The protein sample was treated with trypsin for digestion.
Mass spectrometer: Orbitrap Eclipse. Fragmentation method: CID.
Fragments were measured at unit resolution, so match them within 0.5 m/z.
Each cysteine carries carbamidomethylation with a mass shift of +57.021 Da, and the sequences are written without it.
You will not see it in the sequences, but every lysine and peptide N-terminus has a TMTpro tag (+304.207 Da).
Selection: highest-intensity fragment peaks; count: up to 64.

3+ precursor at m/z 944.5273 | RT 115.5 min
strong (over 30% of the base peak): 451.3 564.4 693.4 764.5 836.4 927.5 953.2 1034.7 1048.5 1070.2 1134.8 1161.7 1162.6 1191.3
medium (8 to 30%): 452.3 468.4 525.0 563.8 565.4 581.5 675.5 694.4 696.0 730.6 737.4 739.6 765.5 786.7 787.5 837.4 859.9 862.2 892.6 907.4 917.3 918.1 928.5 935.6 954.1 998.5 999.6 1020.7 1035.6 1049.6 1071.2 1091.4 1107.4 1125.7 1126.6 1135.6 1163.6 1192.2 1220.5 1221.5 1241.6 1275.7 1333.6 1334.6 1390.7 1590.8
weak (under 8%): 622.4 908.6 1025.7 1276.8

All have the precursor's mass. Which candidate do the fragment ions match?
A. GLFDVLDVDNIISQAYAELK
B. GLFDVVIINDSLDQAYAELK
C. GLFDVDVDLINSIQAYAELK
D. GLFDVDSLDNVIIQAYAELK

B

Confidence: very high, 99%
Marked peaks: {"953.2": "b15++", "451.3": "y1+", "1161.7": "b8+", "1134.8": "b18++", "564.4": "y2+", "1034.7": "b16++", "764.5": "y4+", "1048.5": "b7+ or y16++", "693.4": "y3+", "1070.2": "b17++", "1191.3": "b19++", "1162.6": "b8+ M+1", "927.5": "y5+", "836.4": "b5+", "935.6": "b6+", "998.5": "y6+", "765.5": "y4+ M+1", "694.4": "y3+ M+1", "525.0": "b7++", "565.4": "y2+ M+1", "928.5": "y5+ M+1", "1241.6": "y8+", "452.3": "y1+ M+1", "837.4": "b5+ M+1", "1275.7": "b9+", "563.8": "y7++", "730.6": "b11-H2O++", "1126.6": "y7+", "737.4": "b4+", "468.4": "b6++", "675.5": "y3-H2O+", "696.0": "b10++", "1125.7": "b18-H2O++", "581.5": "b8++", "999.6": "y6+ M+1", "739.6": "b11++", "892.6": "y13++", "1590.8": "b12+", "1390.7": "b10+", "1020.7": "a7+", "622.4": "b3+", "1276.8": "b9+ M+1", "1025.7": "b16-H2O++"}